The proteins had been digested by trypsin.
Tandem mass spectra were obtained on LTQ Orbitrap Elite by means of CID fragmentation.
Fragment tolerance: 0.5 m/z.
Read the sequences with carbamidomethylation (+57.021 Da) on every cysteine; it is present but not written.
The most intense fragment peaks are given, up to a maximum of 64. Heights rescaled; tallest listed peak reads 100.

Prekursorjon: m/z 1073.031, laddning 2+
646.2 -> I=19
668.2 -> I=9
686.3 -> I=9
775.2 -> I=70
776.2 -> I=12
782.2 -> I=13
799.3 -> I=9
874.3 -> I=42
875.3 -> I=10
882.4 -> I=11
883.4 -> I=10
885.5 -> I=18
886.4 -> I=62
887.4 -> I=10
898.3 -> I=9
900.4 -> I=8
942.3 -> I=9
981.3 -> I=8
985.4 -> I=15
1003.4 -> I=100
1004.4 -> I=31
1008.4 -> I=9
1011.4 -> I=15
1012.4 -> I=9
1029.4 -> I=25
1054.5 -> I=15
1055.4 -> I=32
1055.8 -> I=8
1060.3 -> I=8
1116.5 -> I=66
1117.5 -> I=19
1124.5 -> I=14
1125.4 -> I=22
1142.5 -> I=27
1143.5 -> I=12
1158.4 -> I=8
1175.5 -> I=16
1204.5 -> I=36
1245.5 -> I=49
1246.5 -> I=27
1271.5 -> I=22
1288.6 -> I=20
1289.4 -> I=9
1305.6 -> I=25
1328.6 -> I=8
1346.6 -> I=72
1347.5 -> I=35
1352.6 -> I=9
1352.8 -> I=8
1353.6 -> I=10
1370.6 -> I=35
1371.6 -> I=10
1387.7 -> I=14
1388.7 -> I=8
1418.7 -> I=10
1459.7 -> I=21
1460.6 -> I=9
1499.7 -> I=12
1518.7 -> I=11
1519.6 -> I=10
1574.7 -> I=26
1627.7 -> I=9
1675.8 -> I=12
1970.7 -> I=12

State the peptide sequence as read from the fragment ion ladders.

With a charge of 2+, the precursor at m/z 1073.031 amounts to 2144.047 Da as a neutral molecule.

The y-ion series, read from the C-terminus, with a start of 19.018 (water plus a proton):
y 646.2: +627.2 = residues left unassigned
y 775.2: +129.0 = E
y 874.3: +99.1 = V
y 1003.4: +129.1 = E
y 1116.5: +113.1 = L/I
y 1245.5: +129.0 = E
y 1346.6: +101.1 = T
y 1459.7: +113.1 = L/I
y 1574.7: +115.0 = D
y 1675.8: +101.1 = T
Between the last y ion and the whole peptide (MH+): 469.3 = residues left unassigned

b series, read from the N-terminus, starting from a proton (1.007):
b 686.3: +685.3 = residues left unassigned
b 799.3: +113.0 = L/I
b 900.4: +101.1 = T
b 1029.4: +129.0 = E
b 1142.5: +113.1 = L/I
b 1271.5: +129.0 = E
b 1370.6: +99.1 = V
b 1499.7: +129.1 = E
b 1627.7: +128.0 = K/Q
b 1970.7: +343.0 = residues left unassigned
MH+ - H2O - last b ion: 156.3 = R

Partial sequence: [gap 469.3]TDLTELEVE(K/Q)[gap 343.0]R. Leu and Ile weigh the same, so both are written L.

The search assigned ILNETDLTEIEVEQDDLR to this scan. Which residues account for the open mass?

- ILNE: calculated 469.254, observed 469.3
- DDL: calculated 343.138, observed 343.0
Its calculated mass is 2144.048 Da, and the precursor gives 2144.047.

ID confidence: 99%
Ions assigned:
y(5)	646.2
b(6)-H2O	668.2
b(6)	686.3
y(6)	775.2
y(6) iso1	776.2
b(7)-NH3	782.2
b(7)	799.3
y(7)	874.3
y(7) iso1	875.3
b(8)-H2O	882.4
b(8)	900.4
y(8)-H2O	985.4
y(8)	1003.4
y(8) iso1	1004.4
b(9)-H2O	1011.4
b(9)	1029.4
y(9)	1116.5
y(9) iso1	1117.5
b(10)-H2O	1124.5
b(10)-NH3	1125.4
b(10)	1142.5
b(10) iso1	1143.5
y(10)	1245.5
y(10) iso1	1246.5
b(11)	1271.5
y(11)	1346.6
y(11) iso1	1347.5
b(12)-H2O	1352.6
b(12)-NH3	1353.6
b(12)	1370.6
b(12) iso1	1371.6
y(12)	1459.7
y(12) iso1	1460.6
b(13)	1499.7
y(13)	1574.7
b(14)	1627.7
y(14)	1675.8
b(17)	1970.7